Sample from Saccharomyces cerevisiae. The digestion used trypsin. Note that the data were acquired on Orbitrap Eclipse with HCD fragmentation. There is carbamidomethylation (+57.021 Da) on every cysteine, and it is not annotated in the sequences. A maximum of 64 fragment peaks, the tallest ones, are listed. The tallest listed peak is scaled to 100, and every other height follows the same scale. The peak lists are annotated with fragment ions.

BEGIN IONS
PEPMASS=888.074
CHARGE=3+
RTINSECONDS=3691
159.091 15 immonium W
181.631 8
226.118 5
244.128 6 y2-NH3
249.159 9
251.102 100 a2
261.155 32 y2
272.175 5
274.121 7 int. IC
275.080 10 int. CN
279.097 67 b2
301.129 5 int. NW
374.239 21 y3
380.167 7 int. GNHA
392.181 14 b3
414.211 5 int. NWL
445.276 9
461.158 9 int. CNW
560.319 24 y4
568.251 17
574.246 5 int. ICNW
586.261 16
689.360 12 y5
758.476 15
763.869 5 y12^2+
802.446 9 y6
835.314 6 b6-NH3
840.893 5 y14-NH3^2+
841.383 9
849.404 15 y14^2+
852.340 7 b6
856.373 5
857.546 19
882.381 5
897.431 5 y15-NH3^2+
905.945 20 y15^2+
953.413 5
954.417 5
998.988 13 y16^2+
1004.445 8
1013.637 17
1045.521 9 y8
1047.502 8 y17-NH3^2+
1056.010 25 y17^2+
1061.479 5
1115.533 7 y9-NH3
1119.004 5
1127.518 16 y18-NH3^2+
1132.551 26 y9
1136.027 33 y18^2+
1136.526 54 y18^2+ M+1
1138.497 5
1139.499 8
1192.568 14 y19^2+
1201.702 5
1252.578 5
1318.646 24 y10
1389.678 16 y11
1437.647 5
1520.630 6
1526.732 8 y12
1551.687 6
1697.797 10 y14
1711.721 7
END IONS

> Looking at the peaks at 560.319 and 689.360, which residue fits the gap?
The gap is 129.041, which matches glutamate (E), residue mass 129.043.

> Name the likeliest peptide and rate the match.
DYICNWLGNHAWSNELEWINK
Match probability: 99%